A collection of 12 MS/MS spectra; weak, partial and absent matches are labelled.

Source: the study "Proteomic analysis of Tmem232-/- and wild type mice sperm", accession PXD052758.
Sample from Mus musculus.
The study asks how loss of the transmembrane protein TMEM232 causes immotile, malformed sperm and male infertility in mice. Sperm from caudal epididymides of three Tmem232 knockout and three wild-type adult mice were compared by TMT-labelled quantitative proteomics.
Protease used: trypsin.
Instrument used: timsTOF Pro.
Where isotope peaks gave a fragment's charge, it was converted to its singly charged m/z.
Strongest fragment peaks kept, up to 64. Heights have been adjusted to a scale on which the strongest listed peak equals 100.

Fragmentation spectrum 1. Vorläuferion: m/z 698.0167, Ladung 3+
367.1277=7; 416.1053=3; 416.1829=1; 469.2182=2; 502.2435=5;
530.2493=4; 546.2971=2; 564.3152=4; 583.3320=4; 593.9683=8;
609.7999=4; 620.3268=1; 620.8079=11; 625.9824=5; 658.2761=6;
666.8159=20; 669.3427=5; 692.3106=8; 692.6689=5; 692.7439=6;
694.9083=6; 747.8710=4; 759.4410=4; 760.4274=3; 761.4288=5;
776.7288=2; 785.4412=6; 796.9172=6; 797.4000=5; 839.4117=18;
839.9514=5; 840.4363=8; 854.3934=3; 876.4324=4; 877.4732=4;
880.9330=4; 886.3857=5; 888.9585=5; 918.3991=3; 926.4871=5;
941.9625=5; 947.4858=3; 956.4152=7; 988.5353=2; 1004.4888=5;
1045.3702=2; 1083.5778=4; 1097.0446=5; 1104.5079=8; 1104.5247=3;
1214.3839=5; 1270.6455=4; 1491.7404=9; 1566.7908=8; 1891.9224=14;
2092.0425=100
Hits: {"SLDVSVHN(+0.98)NHIDPVEFLR": "likely, 80%", "SLDVSVHNN(+0.98)HIDPVEFLR": "long shot, 15%"}
Protein match: EF-hand calcium-binding domain-containing protein 6 (Efcab6, Q6P1E8)
Location: 1026-1043
Taxon: Mus musculus
Neutral mass: 2091.028 Da
Identified fragments for the leading candidate: 564.3152 = y4+ | 760.4274 = y6+ | 988.5353 = y8+ | 620.3268 = y10++ | 1491.7404 = y12+ | 839.4117 = y14++ | 888.9585 = y15++ | 1891.9224 = y16+ | 502.2435 = b5+ | 1104.5079 = b10+ | 666.8159 = b12++ | 546.2971 = y4-H2O+ | 2092.0425 = precursor+

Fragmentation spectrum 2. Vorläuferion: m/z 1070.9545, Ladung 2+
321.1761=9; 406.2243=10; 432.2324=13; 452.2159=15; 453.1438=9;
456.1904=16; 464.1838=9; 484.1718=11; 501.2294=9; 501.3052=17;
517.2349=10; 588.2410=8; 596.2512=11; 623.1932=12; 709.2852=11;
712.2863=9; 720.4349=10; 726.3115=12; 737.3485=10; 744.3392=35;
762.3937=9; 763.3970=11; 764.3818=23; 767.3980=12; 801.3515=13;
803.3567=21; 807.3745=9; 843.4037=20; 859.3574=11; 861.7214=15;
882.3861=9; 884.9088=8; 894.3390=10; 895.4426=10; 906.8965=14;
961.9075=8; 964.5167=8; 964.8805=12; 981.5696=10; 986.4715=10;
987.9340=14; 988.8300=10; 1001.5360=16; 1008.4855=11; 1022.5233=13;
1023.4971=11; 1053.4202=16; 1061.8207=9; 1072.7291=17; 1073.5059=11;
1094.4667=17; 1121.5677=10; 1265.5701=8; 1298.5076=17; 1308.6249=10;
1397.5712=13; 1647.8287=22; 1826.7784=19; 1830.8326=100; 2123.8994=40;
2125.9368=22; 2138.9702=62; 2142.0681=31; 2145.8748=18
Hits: {"DQAWSGVVGGPTDC(+57.02)SN(+0.98)GMSSK": "likely, 65%"}
Neutral mass: 2139.894 Da
Identified fragments: 321.1761 = y3+ | 452.2159 = y4+ | 1298.5076 = y13+ | 1397.5712 = y14+ | 1826.7784 = y18+ | 588.2410 = b5+ | 744.3392 = b7+ | 843.4037 = b8+ | 726.3115 = b7-H2O+

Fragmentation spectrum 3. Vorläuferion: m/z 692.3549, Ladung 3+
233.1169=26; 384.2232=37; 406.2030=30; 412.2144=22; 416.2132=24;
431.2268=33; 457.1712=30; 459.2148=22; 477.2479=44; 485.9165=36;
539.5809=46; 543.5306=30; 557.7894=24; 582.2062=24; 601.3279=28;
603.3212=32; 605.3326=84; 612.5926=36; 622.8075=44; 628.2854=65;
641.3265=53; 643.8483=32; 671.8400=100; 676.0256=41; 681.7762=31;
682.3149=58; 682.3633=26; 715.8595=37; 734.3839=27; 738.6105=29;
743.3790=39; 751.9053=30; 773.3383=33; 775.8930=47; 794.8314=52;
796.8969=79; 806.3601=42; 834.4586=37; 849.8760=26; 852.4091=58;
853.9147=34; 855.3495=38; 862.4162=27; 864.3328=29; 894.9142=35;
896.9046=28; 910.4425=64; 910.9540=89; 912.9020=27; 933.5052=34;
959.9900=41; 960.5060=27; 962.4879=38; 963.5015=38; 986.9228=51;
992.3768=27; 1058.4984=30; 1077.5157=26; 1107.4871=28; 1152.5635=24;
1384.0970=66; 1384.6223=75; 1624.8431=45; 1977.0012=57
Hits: {"VGVVQYSHKN(+0.98)EVEFPVSR": "near certain, 98%"}
Mass error: -2.6 ppm
Bonds covered: 9 of 17
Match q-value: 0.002
Protein match: Collagen alpha-5(VI) chain (Col6a5, A6H584)
Location: 513-530
Taxon: Mus musculus
Neutral mass: 2074.043 Da
Residues the ladder does not order: V1-G2, V4-Q5, Y6-S7, E11-V12, F14-R18
Identified fragments: 605.3326 = y5+ | 734.3839 = y6+ | 962.4879 = y8+ | 1077.5157 = y9+ | 603.3212 = y10++ | 671.8400 = y11++ | 796.8969 = y13++ | 910.4425 = y15++ | 959.9900 = y16++ | 852.4091 = y14-NH3++ | 384.2232 = internal GVVQ | 431.2268 = internal FPVS

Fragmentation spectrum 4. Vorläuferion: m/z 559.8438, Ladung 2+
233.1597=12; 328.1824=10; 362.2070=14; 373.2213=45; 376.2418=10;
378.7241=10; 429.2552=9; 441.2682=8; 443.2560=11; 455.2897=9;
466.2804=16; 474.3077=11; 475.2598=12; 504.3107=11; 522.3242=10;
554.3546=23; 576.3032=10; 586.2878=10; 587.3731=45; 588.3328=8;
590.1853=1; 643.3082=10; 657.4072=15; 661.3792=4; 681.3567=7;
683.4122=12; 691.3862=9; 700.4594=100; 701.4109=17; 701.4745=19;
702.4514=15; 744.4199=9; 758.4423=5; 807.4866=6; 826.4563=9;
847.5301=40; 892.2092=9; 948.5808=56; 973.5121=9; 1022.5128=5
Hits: {"GLTFLVDLIK": "very likely, 85%"}
Mass error: -1.5 ppm
Bonds covered: 4 of 9
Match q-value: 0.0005
Protein match: Maltose/maltodextrin-binding periplasmic protein (malE, P0AEX9)
Location: 217-226
Taxon: Escherichia coli
Neutral mass: 1117.673 Da
Residues the ladder does not order: G1-L2, V6-K10
Identified fragments: 587.3731 = y5+ | 700.4594 = y6+ | 847.5301 = y7+ | 948.5808 = y8+ | 466.2804 = y8-NH3++ | 522.3242 = y9-H2O++ | 362.2070 = internal LTF | 441.2682 = internal LVDL

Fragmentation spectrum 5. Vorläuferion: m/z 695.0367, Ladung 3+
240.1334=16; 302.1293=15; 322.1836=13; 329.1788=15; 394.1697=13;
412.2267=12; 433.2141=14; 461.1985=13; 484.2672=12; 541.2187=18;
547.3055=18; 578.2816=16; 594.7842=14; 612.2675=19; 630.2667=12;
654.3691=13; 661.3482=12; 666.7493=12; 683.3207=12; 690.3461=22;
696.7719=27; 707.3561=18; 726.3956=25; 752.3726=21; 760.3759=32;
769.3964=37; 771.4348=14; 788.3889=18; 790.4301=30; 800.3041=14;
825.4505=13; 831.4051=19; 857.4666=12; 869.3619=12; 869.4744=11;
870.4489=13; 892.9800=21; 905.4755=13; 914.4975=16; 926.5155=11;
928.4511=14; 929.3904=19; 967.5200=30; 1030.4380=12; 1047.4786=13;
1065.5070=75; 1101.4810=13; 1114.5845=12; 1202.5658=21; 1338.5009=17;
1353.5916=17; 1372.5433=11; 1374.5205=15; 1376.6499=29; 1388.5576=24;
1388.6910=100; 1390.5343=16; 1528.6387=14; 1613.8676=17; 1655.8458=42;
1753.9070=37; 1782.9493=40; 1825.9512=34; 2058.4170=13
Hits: {"TGVAVNKPAEFTVDAK(+43.01)HAGK": "long shot, 35%"}
Neutral mass: 2082.088 Da
Identified fragments: 412.2267 = y4+ | 654.3691 = y6+ | 769.3964 = y7+ | 707.3561 = y13++ | 1655.8458 = y15+ | 1825.9512 = y17+ | 661.3482 = y19+++ | 329.1788 = b4+ | 967.5200 = b10+ | 484.2672 = b10++ | 1114.5845 = b11+ | 752.3726 = y7-NH3+ | 240.1334 = b3-H2O+

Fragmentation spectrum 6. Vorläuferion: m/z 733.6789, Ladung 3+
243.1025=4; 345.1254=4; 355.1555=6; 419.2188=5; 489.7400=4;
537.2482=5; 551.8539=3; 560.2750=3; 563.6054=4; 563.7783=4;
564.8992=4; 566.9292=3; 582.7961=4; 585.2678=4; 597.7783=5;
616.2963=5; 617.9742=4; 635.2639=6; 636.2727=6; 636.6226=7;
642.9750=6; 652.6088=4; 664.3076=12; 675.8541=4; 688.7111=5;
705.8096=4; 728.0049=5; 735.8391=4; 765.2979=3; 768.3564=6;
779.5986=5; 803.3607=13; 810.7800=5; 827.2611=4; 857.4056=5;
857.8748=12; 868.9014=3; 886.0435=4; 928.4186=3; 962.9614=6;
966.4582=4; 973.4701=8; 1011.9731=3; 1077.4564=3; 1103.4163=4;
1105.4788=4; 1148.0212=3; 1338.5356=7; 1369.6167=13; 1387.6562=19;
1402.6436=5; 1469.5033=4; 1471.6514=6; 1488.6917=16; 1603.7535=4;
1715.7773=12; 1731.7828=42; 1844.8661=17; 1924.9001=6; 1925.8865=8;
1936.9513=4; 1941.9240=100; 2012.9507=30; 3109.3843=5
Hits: {"DAAPLQDTPGKN(+0.98)NQLYHC(+57.02)R": "toss-up, 45%", "DAAPLQDTPGKNN(+0.98)QLYHC(+57.02)R": "toss-up, 40%", "DAAPLQDTPGKNNQ(+0.98)LYHC(+57.02)R": "long shot, 15%"}
Protein match: Ciliary microtubule inner protein 2A (Cimip2a, Q9D4K5)
Location: 164-182
Taxon: Mus musculus
Neutral mass: 2198.015 Da
Identified fragments for the leading candidate: 635.2639 = y4+ | 1105.4788 = y8+ | 1387.6562 = y11+ | 1488.6917 = y12+ | 1603.7535 = y13+ | 1731.7828 = y14+ | 1844.8661 = y15+ | 1941.9240 = y16+ | 2012.9507 = y17+ | 355.1555 = b4+ | 966.4582 = b10+ | 1471.6514 = y12-NH3+ | 735.8391 = y12-H2O++ | 857.4056 = y14-H2O++ | 857.8748 = y14-NH3++ | 1924.9001 = y16-NH3+ | 962.9614 = y16-NH3++ | 728.0049 = precursor-NH3+++

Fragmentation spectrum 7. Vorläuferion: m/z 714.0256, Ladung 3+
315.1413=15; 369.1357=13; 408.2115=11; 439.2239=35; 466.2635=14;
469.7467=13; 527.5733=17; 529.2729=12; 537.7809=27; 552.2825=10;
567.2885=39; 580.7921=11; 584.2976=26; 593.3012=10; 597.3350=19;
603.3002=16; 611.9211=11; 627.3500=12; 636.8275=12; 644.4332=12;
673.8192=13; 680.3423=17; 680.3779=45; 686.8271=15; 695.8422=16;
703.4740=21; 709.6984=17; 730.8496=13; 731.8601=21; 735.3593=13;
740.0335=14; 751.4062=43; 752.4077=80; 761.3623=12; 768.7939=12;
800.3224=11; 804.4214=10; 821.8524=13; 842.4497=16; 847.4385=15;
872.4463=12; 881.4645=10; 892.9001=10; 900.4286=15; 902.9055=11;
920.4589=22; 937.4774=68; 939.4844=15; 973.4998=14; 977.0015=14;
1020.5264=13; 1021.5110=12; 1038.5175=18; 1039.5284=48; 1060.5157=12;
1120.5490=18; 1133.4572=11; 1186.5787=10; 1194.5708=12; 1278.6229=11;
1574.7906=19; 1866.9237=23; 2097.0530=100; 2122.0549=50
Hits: {"KLQWMAGGTFT(-18.01)GEALQYTR": "likely, 70%", "KLQWMAGGT(-18.01)FTGEALQYTR": "long shot, 20%"}
Protein match: Collagen alpha-1(VI) chain (Col6a1, Q04857)
Location: 692-710
Taxon: Mus musculus
Neutral mass: 2139.055 Da
Identified fragments for the leading candidate: 439.2239 = y3+ | 567.2885 = y4+ | 680.3779 = y5+ | 751.4062 = y6+ | 937.4774 = y8+ | 1020.5264 = y9+ | 584.2976 = y10++ | 408.2115 = b7++ | 872.4463 = b8+ | 973.4998 = b9+ | 1120.5490 = b10+ | 730.8496 = b14++ | 920.4589 = y8-NH3+ | 1186.5787 = b11-NH3+ | 593.3012 = b11-H2O++ | 686.8271 = b13-NH3++

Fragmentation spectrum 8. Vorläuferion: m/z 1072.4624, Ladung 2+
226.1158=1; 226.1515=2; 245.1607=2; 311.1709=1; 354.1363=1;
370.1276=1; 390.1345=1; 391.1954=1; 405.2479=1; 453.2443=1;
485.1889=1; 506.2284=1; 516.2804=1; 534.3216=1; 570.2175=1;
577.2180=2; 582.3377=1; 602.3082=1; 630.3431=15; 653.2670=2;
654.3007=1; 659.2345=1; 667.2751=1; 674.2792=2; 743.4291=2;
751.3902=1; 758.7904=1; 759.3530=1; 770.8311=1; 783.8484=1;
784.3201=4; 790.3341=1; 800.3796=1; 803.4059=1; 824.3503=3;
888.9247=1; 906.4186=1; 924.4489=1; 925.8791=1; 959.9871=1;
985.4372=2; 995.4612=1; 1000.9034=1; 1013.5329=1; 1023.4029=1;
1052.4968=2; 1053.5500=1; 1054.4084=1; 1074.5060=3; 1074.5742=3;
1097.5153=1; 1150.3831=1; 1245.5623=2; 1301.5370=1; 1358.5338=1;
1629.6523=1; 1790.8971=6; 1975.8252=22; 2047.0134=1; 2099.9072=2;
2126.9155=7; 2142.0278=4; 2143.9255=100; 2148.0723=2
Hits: {"PAPEEEMDEC(+57.02)EQALAAEPK": "likely, 65%"}
Neutral mass: 2142.910 Da
Identified fragments: 1245.5623 = y11+ | 1975.8252 = y17+ | 653.2670 = b6+ | 784.3201 = b7+ | 1629.6523 = b14+ | 506.2284 = b5-H2O+ | 2143.9255 = precursor+

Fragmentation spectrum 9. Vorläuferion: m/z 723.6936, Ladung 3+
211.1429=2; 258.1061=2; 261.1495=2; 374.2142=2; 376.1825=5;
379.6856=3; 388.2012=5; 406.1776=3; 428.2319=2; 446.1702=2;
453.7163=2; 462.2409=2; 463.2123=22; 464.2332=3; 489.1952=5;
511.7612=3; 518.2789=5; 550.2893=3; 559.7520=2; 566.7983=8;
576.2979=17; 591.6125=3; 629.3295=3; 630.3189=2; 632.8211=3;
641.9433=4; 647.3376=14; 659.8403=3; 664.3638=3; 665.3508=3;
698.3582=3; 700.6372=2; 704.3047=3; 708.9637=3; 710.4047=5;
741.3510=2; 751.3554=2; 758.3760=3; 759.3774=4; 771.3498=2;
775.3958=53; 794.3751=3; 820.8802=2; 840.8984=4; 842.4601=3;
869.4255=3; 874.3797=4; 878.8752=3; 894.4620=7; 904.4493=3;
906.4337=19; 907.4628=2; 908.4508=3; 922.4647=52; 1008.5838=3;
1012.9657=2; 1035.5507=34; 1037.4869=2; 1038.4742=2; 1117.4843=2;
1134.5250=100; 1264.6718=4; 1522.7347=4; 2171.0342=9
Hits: {"KIEFEQFLPMMQAISN(+0.98)NK": "likely, 65%", "KIEFEQFLPMMQAISNN(+0.98)K": "long shot, 30%"}
Protein match: Myosin light chain 1/3, skeletal muscle isoform (Myl1, P05977)
Location: 101-118
Taxon: Mus musculus
Neutral mass: 2168.059 Da
Identified fragments for the leading candidate: 376.1825 = y3+ | 463.2123 = y4+ | 576.2979 = y5+ | 906.4337 = y8+ | 453.7163 = y8++ | 1037.4869 = y9+ | 1134.5250 = y10+ | 647.3376 = b5+ | 775.3958 = b6+ | 388.2012 = b6++ | 922.4647 = b7+ | 1035.5507 = b8+ | 518.2789 = b8++ | 566.7983 = b9++ | 1522.7347 = b12+ | 1117.4843 = y10-NH3+ | 629.3295 = b5-H2O+ | 630.3189 = b5-NH3+ | 758.3760 = b6-NH3+ | 379.6856 = b6-NH3++ | 904.4493 = b7-H2O+ | 211.1429 = internal LP | 258.1061 = internal EQ

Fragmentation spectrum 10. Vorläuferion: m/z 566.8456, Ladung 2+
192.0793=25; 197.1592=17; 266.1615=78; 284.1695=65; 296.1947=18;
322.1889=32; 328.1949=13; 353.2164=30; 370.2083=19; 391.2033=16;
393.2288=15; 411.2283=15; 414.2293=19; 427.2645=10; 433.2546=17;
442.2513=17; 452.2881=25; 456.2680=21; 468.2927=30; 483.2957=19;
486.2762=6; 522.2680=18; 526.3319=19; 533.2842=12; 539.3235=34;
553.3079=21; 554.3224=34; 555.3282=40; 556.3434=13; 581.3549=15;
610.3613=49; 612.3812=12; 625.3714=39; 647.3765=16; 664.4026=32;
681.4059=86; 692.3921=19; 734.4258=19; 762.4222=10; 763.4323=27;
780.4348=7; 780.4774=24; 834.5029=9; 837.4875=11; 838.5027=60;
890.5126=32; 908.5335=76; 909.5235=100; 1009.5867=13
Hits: {"LTLIHSALHK": "toss-up, 60%"}
Neutral mass: 1131.677 Da
Identified fragments: 284.1695 = y2+ | 468.2927 = y4+ | 555.3282 = y5+ | 692.3921 = y6+ | 266.1615 = y2-H2O+ | 647.3765 = b6-H2O+

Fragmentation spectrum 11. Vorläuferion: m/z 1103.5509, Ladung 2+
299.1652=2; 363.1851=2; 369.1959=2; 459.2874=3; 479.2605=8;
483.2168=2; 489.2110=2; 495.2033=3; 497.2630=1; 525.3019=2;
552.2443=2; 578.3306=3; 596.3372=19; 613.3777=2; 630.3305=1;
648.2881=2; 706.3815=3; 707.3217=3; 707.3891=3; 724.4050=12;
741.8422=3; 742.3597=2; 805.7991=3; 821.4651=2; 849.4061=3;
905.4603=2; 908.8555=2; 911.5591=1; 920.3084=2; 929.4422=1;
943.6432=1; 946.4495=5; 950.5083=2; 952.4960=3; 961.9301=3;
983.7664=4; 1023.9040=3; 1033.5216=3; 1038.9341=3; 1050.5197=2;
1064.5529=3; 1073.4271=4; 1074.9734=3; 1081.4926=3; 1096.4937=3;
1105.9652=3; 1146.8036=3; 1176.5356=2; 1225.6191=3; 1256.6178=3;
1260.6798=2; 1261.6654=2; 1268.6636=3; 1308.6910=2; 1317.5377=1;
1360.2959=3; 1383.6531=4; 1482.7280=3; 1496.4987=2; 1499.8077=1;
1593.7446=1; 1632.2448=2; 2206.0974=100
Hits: {"PAAASVVQPENPVPAAQDTTDK": "very likely, 90%"}
Mass error: -1.9 ppm
Bonds covered: 10 of 21
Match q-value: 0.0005
Protein match: KN motif and ankyrin repeat domain-containing protein 2 (Kank2, Q8BX02)
Location: 430-451
Taxon: Mus musculus
Neutral mass: 2205.087 Da
Residues the ladder does not order: P1-V6, P12-V13, Q17-T19, T20-K22
Identified fragments: 363.1851 = y3+ | 707.3217 = y6+ | 849.4061 = y8+ | 946.4495 = y9+ | 1256.6178 = y12+ | 1482.7280 = y14+ | 497.2630 = b6+ | 596.3372 = b7+ | 724.4050 = b8+ | 821.4651 = b9+ | 950.5083 = b10+ | 1064.5529 = b11+ | 1260.6798 = b13+ | 1499.8077 = b16+ | 929.4422 = y9-NH3+ | 1593.7446 = y15-NH3+ | 479.2605 = b6-H2O+ | 578.3306 = b7-H2O+ | 706.3815 = b8-H2O+ | 707.3891 = b8-NH3+

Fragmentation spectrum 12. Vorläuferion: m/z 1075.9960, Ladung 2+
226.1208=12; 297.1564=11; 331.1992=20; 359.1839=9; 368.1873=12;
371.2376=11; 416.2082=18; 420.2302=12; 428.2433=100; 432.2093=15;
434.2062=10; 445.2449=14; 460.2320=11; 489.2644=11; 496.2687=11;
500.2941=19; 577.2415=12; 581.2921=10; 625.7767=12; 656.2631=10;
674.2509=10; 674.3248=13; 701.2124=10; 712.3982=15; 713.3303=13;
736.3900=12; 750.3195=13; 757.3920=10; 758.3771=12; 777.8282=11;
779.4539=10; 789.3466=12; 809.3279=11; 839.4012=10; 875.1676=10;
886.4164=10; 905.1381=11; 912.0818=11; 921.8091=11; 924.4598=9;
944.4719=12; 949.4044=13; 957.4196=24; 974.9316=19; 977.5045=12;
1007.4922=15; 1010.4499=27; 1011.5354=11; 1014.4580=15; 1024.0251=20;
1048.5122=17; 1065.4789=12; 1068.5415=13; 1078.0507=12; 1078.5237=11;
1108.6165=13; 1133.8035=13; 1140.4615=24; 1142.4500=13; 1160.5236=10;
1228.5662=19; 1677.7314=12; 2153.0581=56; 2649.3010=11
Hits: {"FC(+57.02)QEFQHYPAMGGVAPQAL": "likely, 80%"}
Neutral mass: 2149.977 Da
Identified fragments: 331.1992 = y3+ | 712.3982 = y8+ | 1011.5354 = y11+ | 1140.4615 = b8+ | 974.9316 = b17++ | 1010.4499 = b18++ | 297.1564 = internal APQ